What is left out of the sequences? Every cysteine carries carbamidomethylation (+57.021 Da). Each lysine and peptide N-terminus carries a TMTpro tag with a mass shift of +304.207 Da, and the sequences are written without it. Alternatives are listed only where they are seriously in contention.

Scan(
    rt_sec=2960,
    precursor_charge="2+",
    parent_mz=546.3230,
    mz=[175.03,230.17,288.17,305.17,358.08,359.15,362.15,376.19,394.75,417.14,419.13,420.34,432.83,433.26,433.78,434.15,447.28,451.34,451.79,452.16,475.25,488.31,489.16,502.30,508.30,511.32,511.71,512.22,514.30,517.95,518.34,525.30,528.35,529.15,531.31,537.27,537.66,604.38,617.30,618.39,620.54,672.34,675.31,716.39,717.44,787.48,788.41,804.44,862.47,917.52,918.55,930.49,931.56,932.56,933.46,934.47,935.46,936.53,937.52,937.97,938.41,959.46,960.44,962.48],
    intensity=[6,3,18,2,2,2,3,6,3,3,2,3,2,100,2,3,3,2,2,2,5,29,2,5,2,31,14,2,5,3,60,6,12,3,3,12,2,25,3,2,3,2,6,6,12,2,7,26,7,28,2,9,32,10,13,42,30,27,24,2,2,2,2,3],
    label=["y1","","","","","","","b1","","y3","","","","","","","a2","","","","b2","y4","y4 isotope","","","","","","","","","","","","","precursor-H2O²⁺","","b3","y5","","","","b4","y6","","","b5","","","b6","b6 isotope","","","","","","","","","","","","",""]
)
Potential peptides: {"AVEAIER": "leaning", "AVELAER": "doubtful"}
Another sequence also explains some of the peaks.
Observed mass: 1090.631 Da

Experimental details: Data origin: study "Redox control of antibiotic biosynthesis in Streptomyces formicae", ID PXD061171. The sample is from Streptomyces formicae. Sample conditions: material: whole-cell biomass; medium: SFM agar; time: 5 days growth. The enzyme used for digestion was trypsin. Precursors were fragmented using CID; instrument: Orbitrap Eclipse. Fragment m/z values are accurate only to about 0.5.